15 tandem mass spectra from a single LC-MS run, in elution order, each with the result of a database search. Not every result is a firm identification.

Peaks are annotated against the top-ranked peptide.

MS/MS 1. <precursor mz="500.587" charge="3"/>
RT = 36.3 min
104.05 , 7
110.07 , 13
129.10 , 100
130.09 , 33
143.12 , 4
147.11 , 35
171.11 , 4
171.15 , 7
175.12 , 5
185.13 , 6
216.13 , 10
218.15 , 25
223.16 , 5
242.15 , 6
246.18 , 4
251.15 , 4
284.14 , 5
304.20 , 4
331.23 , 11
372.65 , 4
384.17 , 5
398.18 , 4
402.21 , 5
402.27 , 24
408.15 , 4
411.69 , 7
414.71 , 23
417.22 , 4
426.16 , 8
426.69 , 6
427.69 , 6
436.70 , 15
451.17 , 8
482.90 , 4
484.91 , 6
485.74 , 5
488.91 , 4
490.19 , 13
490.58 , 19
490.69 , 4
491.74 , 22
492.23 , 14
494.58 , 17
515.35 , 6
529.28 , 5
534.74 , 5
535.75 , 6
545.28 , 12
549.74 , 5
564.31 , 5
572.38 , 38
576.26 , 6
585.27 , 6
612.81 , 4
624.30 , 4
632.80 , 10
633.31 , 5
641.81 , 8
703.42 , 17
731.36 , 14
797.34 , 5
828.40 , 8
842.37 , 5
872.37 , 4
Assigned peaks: 129.10 y1-H2O | 572.38 y6 | 147.11 y1 | 130.09 y1-NH3 | 218.15 y2 | 402.27 y4 | 494.58 precursor-H2O+++ | 703.42 y7 | 331.23 y3 | 632.80 b12-H2O++ | 216.13 b2 | 426.16 b4 | 641.81 b12++ | 104.05 imm M | 242.15 internal GIA | 515.35 y5 | 185.13 internal IA | 585.27 b11++ | 576.26 b11-H2O++ | 549.74 b10++ | 529.28 y10-NH3++ | 797.34 b7 | 143.12 internal GI-CO | 408.15 b4-H2O | 171.11 internal GI
ID: SKADQDKMGIALAK with an aluminium ion in place of three protons (+23.958 Da) (unlocalised) (90%)

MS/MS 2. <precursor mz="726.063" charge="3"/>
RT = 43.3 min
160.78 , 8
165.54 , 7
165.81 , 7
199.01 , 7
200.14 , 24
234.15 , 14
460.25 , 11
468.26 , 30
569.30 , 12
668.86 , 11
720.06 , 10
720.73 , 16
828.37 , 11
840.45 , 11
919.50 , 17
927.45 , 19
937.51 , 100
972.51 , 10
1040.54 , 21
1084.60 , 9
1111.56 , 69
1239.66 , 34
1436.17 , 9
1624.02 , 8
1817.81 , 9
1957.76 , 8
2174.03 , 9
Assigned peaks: 937.51 y9 | 1111.56 b10 | 1239.66 b11 | 468.26 y4 | 200.14 internal AK | 1040.54 b9 | 927.45 b8 | 919.50 y9-H2O | 234.15 y2 | 569.30 y5 | 840.45 y8 | 460.25 y9-H2O++ | 668.86 b12++ | 828.37 b7 | 720.06 precursor-H2O+++
ID: EDIQRGQ(+0.98)VLAKPGTITPHSK (45%); alternatively EDIQ(+0.98)RGQVLAKPGTITPHSK (40%)
The fragments leave the site open.

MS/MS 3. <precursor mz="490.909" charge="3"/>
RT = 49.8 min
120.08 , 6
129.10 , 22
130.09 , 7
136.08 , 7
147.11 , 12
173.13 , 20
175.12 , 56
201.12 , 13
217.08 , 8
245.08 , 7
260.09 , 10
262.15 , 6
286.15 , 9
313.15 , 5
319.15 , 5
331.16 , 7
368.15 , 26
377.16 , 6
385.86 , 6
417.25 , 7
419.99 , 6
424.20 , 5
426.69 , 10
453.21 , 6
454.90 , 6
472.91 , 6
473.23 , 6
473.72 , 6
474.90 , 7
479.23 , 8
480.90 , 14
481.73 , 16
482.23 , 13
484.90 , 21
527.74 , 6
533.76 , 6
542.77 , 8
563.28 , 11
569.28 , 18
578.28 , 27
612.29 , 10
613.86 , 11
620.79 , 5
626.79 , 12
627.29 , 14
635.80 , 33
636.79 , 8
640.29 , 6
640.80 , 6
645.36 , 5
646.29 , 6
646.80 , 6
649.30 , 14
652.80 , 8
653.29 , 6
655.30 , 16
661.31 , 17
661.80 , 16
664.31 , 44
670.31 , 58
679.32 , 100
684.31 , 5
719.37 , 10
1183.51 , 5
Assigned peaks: 679.32 y12++ | 670.31 y12-H2O++ | 175.12 y1 | 635.80 y11++ | 578.28 y10++ | 484.90 precursor-H2O+++ | 173.13 a2 | 569.28 y10-H2O++ | 627.29 y11-NH3++ | 201.12 b2 | 626.79 y11-H2O++ | 286.15 y2-H2O | 542.77 y9++ | 417.25 y3 | 640.29 b12-NH3++ | 527.74 b10++ | 453.21 y12+++ | 533.76 y9-H2O++ | 385.86 y10+++ | 424.20 y11+++
ID: LSDASVSKVEIER and a calcium ion in place of two protons (+37.947 Da), position not fixed by the fragments (90%)

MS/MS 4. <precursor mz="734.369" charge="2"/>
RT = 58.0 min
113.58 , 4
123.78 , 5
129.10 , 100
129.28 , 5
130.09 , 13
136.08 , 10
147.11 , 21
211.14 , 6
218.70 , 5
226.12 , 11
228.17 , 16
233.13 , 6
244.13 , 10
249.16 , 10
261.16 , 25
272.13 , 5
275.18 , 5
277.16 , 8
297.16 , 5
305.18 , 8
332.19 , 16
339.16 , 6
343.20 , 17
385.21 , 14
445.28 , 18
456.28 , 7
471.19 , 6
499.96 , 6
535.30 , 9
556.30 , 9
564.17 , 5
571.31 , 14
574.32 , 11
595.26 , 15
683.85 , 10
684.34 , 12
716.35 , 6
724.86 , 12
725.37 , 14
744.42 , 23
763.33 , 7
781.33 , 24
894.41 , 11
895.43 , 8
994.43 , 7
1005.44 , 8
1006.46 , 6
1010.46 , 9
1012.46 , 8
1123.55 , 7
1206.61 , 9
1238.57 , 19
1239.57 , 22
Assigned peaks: 129.10 y1-H2O | 261.16 y2 | 781.33 b7 | 744.42 y7 | 147.11 y1 | 445.28 y4 | 343.20 b3 | 332.19 y3 | 228.17 b2 | 595.26 b5 | 725.37 precursor-H2O++ | 130.09 y1-NH3 | 894.41 b8 | 574.32 y5 | 244.13 y2-NH3 | 556.30 y5-H2O | 1005.44 b9-H2O | 1012.46 y9 | 994.43 y9-H2O | 763.33 b7-H2O | 456.28 b4 | 211.14 b2-NH3
ID: VKDIDEGIELANK with an aluminium ion in place of three protons (+23.958 Da); the site is not settled (90%)

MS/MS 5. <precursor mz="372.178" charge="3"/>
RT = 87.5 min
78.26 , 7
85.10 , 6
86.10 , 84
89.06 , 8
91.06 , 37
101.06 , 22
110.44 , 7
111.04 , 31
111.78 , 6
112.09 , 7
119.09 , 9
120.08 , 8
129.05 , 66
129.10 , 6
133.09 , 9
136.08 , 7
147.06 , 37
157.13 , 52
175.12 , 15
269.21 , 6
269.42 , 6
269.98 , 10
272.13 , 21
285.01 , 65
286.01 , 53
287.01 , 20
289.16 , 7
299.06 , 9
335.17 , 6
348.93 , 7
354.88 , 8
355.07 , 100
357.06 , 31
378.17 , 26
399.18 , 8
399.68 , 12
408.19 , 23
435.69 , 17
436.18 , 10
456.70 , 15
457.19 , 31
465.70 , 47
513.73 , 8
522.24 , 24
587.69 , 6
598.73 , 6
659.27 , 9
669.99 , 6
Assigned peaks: 86.10 imm L/I | 157.13 a2 | 465.70 y7++ | 457.19 y7-NH3++ | 522.24 y8++ | 408.19 y6++ | 272.13 y2-NH3 | 175.12 y1 | 456.70 y7-H2O++ | 513.73 y8-NH3++ | 120.08 imm F | 399.18 y6-H2O++ | 112.09 imm R-NH3 | 289.16 y2
ID: AIDFLVENR + a calcium ion in place of two protons (+37.947 Da) (site open) (90%)

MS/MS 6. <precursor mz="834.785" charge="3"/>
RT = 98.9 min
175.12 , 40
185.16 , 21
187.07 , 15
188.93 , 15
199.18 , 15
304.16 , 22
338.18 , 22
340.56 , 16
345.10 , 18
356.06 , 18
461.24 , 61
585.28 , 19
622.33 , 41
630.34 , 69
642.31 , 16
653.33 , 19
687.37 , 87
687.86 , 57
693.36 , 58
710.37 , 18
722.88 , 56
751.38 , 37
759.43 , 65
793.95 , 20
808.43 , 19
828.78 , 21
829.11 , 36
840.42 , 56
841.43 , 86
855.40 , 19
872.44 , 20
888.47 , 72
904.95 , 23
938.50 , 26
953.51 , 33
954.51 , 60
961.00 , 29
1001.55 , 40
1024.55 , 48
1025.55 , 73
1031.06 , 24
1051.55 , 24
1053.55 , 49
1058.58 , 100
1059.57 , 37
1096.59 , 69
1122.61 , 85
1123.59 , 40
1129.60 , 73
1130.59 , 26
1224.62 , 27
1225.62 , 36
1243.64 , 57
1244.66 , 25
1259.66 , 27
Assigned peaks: 1058.58 y10 | 687.37 b12++ | 1122.61 b10 | 1129.60 y11 | 888.47 y8 | 630.34 b11++ | 759.43 y7 | 461.24 b8-NH3++ | 1243.64 y12 | 722.88 b13++ | 622.33 y12++ | 1001.55 y9 | 175.12 y1 | 751.38 b14++ | 1225.62 y12-H2O | 829.11 precursor-NH3+++ | 1259.66 b11 | 938.50 b8 | 1051.55 b9 | 304.16 y2 | 828.78 precursor-H2O+++ | 872.44 b16++ | 653.33 b6
ID: ALEEPIRQ(+0.98)IAHNAGLEGSVIVER (80%)

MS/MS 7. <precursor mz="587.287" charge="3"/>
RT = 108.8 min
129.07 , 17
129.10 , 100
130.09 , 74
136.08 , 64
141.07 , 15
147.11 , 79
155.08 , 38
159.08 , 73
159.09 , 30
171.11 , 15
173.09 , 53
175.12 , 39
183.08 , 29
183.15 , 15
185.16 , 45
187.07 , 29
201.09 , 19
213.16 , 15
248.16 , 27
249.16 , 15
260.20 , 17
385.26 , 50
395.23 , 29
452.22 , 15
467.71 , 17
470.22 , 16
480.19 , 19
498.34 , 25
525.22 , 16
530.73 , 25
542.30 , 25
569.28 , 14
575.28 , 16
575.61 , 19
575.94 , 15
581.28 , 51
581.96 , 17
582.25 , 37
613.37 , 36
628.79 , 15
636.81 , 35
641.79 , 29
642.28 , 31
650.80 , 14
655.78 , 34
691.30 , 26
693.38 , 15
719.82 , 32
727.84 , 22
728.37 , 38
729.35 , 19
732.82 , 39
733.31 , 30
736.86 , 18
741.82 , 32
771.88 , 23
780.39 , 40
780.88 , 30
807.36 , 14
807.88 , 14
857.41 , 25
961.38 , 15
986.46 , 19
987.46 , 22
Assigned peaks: 129.10 y1-H2O | 147.11 y1 | 130.09 y1-NH3 | 173.09 a2 | 581.28 precursor-H2O+++ | 780.39 y14++ | 636.81 y11++ | 183.08 b2-H2O | 530.73 y9++ | 771.88 y14-NH3++ | 201.09 b2 | 736.86 y13++ | 260.20 y2 | 470.22 b5-H2O | 961.38 y8 | 569.28 b6-H2O
ID: EASSLVLVDDNFATIK plus a calcium ion in place of two protons (+37.947 Da), site not determined (40%)

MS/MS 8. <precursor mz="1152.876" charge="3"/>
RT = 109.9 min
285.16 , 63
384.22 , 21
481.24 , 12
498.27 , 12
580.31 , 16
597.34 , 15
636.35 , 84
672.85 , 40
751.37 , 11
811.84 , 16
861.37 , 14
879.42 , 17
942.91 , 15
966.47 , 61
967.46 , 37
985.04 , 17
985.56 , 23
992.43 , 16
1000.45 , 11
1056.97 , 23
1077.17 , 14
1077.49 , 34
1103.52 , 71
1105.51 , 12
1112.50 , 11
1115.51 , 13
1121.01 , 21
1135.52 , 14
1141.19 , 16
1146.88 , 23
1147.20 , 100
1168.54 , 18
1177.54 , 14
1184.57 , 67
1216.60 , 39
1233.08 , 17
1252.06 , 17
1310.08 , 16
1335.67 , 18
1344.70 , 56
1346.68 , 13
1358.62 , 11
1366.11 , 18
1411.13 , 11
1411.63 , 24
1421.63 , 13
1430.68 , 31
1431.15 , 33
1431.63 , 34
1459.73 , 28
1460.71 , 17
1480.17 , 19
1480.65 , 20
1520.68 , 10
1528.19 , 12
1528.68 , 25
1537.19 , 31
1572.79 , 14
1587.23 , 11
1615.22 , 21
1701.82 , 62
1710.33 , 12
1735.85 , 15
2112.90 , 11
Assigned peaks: 1147.20 precursor-NH3+++ | 636.35 y5 | 1103.52 y9 | 285.16 b3 | 966.47 y8 | 1344.70 y11 | 672.85 y11++ | 1216.60 y10 | 1537.19 y25++ | 1459.73 y12 | 1528.68 y25-NH3++ | 1411.63 b24++ 13C | 1146.88 precursor-H2O+++ | 1121.01 b19++ | 1615.22 y27++ | 384.22 b4 | 1480.17 y24++ | 1168.54 b20-H2O++ | 1366.11 y22++ | 879.42 y7 | 1233.08 y20++ | 580.31 b6-NH3 | 992.43 b9 | 597.34 b6 | 1735.85 y14 | 1077.17 y27+++ | 1177.54 b20++ | 1572.79 y13 | 1421.63 y23-H2O++ | 498.27 b5 | 481.24 b5-NH3 | 1528.19 y25-H2O++ | 1411.13 b24++ | 751.37 y6 | 1112.50 b19-NH3++ | 2112.90 b18
ID: NLGVNVELDNSEWNVYIDKLHSQDYQIGR + a calcium ion in place of two protons (+37.947 Da) (site open) (90%)

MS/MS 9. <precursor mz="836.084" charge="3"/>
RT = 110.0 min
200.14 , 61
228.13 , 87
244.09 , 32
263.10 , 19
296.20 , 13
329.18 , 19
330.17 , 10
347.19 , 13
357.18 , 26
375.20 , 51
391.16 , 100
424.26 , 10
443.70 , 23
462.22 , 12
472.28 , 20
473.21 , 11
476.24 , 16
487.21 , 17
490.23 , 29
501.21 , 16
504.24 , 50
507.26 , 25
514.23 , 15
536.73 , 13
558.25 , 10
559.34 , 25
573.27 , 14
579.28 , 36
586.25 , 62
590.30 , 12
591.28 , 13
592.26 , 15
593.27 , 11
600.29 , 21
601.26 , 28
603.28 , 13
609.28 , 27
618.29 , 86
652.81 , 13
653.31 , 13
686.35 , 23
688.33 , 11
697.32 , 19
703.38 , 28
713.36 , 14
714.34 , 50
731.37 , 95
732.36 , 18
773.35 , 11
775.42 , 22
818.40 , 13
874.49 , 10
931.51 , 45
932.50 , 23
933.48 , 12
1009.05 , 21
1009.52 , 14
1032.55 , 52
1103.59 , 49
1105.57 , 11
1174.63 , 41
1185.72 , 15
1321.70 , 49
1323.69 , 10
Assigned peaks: 586.25 b5 | 1032.55 y10 | 714.34 b6 | 1103.59 y11 | 1321.70 y13 | 931.51 y9 | 1174.63 y12 | 559.34 y5 | 443.70 b8++ | 686.35 a6 | 775.42 y7 | 697.32 b6-NH3 | 329.18 internal ATGV | 501.21 b9++ | 536.73 b10++ | 593.27 b11++ | 558.25 a5 | 874.49 y8
ID: M(+15.99)ED(-18.01)LVKGDDAIFAATGVTDGELLK (35%); alternatively M(+15.99)E(-18.01)DLVKGDDAIFAATGVTDGELLK (30%); alternatively M(+15.99)EDLVKGD(-18.01)DAIFAATGVTDGELLK (10%)
The fragments leave the site open.

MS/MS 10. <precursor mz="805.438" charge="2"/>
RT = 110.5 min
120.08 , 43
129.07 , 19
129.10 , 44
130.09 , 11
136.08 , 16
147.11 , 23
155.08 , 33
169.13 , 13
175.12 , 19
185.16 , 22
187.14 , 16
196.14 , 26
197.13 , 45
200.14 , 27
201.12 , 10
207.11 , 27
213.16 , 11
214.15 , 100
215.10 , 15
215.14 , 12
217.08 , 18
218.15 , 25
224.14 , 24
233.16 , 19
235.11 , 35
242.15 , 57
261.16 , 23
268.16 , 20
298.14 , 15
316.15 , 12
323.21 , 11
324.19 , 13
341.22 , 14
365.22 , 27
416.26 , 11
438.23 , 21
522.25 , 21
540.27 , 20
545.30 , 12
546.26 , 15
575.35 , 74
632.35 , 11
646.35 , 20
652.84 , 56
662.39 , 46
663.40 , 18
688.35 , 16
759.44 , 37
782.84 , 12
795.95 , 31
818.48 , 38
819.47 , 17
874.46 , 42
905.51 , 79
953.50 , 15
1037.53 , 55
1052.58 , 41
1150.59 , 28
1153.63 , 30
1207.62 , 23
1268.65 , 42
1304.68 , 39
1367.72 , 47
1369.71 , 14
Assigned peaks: 214.15 a2 | 905.51 y9 | 575.35 y5 | 242.15 b2 | 1367.72 y13 | 662.39 y6 | 129.10 y1-H2O | 120.08 imm F | 1268.65 y12 | 1052.58 y10 | 818.48 y8 | 235.11 internal FS | 1153.63 y11 | 207.11 internal FS-CO | 200.14 y2-H2O | 365.22 y3 | 218.15 y2 | 224.14 b2-H2O | 147.11 y1 | 261.16 internal LF | 185.16 internal IV-CO | 438.23 b4-H2O | 540.27 b5-NH3 | 233.16 internal LF-CO | 217.08 internal DT | 298.14 internal VDT-H2O | 215.10 internal VD | 341.22 b3 | 324.19 b3-NH3 | 316.15 internal VDT | 323.21 b3-H2O | 213.16 internal IV | 130.09 y1-NH3 | 201.12 y2-NH3
ID: QIVDTFSGVSPLFAK isolated at M+1 (99%)

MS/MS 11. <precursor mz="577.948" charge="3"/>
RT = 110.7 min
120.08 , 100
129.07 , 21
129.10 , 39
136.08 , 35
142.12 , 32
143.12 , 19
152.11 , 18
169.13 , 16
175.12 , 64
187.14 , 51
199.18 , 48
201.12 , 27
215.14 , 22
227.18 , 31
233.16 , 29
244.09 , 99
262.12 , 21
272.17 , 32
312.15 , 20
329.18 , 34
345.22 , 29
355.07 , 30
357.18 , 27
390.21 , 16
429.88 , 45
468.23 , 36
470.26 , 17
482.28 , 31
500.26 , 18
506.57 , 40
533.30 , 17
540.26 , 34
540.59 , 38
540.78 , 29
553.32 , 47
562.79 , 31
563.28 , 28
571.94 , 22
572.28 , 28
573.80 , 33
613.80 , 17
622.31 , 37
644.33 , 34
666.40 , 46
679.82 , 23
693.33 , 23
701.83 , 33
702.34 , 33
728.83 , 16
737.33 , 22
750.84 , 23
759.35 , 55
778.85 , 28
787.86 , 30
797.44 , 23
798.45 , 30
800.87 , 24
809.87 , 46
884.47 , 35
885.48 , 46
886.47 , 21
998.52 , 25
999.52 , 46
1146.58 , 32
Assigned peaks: none made
ID: unknown

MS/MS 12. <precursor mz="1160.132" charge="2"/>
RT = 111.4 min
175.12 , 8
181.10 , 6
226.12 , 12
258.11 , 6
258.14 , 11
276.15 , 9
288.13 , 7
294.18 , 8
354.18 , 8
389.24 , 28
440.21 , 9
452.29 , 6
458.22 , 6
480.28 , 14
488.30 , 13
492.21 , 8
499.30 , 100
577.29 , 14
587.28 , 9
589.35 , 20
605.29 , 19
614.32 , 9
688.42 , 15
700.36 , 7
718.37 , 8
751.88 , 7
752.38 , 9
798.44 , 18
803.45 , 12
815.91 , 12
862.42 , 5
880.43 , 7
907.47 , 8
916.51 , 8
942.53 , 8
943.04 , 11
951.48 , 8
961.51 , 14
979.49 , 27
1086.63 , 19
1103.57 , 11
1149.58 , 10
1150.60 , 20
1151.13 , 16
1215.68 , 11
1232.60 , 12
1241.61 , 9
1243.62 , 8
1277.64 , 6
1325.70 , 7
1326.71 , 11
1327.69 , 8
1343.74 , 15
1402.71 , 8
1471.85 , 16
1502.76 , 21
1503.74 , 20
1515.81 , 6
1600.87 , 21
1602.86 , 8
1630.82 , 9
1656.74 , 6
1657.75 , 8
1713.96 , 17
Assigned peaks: 389.24 y3 | 1600.87 y14 | 1150.60 precursor-H2O++ | 589.35 y5 | 605.29 b6 | 1086.63 y10 | 1713.96 y15 | 1151.13 precursor-NH3++ | 1471.85 y13 | 688.42 y6 | 1343.74 y12 | 577.29 a6 | 488.30 y4 | 803.45 y7 | 1232.60 b11 | 815.91 b15++ | 1215.68 y11 | 1103.57 b10 | 943.04 y17++ 13C | 1326.71 y12-NH3 | 258.14 y2-H2O | 587.28 b6-H2O | 1630.82 b15 | 276.15 y2 | 492.21 b5 | 942.53 y17++ | 1402.71 b13 | 718.37 b7 | 907.47 b17-NH3++ | 288.13 b3-H2O | 700.36 b7-H2O | 258.11 internal QE | 1515.81 b14
ID: FSAEGIIEKQEGLIDVTVLEK isolated at M+1 (99%)

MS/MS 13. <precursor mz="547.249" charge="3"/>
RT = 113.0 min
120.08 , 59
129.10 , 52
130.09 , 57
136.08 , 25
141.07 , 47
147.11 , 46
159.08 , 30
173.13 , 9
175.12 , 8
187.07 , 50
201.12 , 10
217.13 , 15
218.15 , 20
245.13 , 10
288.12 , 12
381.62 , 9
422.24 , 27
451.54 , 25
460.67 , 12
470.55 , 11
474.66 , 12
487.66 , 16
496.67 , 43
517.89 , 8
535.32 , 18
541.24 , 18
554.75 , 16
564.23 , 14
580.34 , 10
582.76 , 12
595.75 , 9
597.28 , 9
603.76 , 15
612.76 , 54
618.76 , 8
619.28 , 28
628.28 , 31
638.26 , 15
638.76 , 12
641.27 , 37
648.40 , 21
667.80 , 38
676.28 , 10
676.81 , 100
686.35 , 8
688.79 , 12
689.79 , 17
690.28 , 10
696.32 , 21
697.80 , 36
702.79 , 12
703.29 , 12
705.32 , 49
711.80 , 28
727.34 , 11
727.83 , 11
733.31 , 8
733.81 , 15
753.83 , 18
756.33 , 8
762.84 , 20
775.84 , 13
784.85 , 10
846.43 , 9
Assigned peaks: 676.81 y12++ | 120.08 imm F | 130.09 y1-NH3 | 129.10 y1-H2O | 187.07 b2 | 147.11 y1 | 667.80 y12-H2O++ | 628.28 y11++ | 159.08 a2 | 619.28 y11-H2O++ | 422.24 y4 | 451.54 y12+++ | 136.08 imm Y | 648.40 y6 | 218.15 y2 | 535.32 y5 | 541.24 precursor-H2O+++ | 554.75 y10++ | 217.13 internal PF-CO | 775.84 y14-H2O++ | 288.12 b3 | 727.83 y13++ 13C | 727.34 y13++ | 245.13 internal PF | 784.85 y14++ | 201.12 y2-NH3
ID: ADTPFYSGDLLGFAK + a calcium ion in place of two protons (+37.947 Da) (site open) (90%)

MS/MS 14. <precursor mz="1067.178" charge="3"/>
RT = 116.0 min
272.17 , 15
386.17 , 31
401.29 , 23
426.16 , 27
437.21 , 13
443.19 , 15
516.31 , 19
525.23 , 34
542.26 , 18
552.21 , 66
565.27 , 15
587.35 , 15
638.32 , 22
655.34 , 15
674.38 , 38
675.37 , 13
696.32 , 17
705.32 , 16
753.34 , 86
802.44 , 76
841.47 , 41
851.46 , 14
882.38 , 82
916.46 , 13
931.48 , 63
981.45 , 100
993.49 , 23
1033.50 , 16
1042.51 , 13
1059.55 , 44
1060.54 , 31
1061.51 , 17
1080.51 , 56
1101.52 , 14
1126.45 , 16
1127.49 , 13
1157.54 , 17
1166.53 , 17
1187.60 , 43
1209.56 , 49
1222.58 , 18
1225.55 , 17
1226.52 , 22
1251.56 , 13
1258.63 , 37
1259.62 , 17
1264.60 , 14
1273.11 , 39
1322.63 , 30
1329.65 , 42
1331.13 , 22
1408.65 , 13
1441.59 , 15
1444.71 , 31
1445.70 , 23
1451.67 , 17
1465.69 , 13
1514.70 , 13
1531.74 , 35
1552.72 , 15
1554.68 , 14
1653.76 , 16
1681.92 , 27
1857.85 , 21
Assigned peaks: 802.44 y8 | 931.48 y9 | 1059.55 y10 | 1187.60 y11 | 674.38 y6 | 1258.63 y12 | 1531.74 y15 | 386.17 internal QQE | 1444.71 y14 | 401.29 y3 | 1331.13 y25-H2O++ | 516.31 y4 | 1157.54 y22-NH3++ | 1225.55 b10 | 1126.45 b9 | 705.32 b6 | 443.19 internal QQEG | 587.35 y5 | 1441.59 b12 | 1554.68 b13 | 1042.51 y10-NH3 | 1514.70 y15-NH3
ID: LYQDGQYEEVSELLSGEAQQEGASADLLR isolated at M+1 (99%)

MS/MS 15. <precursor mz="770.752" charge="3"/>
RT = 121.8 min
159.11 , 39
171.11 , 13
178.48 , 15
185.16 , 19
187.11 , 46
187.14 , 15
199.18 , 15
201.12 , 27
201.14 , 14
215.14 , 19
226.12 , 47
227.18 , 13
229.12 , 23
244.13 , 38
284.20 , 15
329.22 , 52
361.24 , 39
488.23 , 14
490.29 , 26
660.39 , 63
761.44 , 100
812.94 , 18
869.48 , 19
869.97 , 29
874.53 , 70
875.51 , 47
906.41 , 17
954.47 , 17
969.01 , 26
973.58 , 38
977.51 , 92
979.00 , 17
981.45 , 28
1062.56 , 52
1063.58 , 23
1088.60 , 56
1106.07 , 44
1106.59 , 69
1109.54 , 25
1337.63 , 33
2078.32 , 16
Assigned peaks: none made
ID: no confident match

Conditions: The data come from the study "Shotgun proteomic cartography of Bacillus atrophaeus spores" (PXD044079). Sample origin: Bacillus atrophaeus ATCC 9372. Recorded for this sample: strain: ATCC 9372; material: spores; extract: SDS-PAGE single band, trypsin digest. Digestion: trypsin. Source instrument: Q Exactive HF.